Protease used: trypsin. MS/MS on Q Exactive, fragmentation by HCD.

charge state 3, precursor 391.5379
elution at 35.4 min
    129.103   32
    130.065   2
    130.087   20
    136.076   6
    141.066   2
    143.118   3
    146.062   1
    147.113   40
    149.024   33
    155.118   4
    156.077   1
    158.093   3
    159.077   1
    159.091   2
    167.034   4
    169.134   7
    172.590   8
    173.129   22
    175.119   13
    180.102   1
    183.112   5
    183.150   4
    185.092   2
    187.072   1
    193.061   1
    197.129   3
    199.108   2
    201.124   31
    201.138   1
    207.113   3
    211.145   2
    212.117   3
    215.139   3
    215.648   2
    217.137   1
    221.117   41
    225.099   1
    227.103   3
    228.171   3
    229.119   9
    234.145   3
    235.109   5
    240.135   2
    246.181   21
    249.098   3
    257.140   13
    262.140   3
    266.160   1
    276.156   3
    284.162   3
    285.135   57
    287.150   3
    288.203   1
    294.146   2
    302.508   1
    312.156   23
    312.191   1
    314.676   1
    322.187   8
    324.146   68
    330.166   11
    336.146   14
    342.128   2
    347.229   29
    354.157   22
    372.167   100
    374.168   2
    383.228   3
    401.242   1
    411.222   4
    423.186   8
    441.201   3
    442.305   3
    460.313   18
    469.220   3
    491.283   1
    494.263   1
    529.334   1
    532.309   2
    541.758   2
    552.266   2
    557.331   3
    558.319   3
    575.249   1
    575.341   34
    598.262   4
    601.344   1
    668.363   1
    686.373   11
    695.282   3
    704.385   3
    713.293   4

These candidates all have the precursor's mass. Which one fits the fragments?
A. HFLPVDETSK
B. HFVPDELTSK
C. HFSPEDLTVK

The answer is C. The counts of b and y ions that match are 3 for A, 3 for B and 11 for C.

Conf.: 99%
Fragment matches:
  147.113 y1+
  246.181 y2+
  347.229 y3+
  460.313 y4+
  575.341 y5+
  704.385 y6+
  285.135 b2+
  372.167 b3+
  469.220 b4+
  598.262 b5+
  713.293 b6+
  129.103 y1-H2O+
  130.087 y1-NH3+
  228.171 y2-H2O+
  442.305 y4-H2O+
  557.331 y5-H2O+
  558.319 y5-NH3+
  686.373 y6-H2O+
  354.157 b3-H2O+
  695.282 b6-H2O+
  257.140 a2+
  173.129 TV-CO internal
  183.112 TV-H2O internal
  185.092 SP internal
  197.129 LT-H2O internal
  199.108 PE-CO internal
  201.124 TV internal
  207.113 FS-CO internal
  215.139 LT internal
  227.103 PE internal
  229.119 DL internal
  235.109 FS internal
  312.156 DLT-H2O internal
  330.166 DLT internal
  342.128 PED internal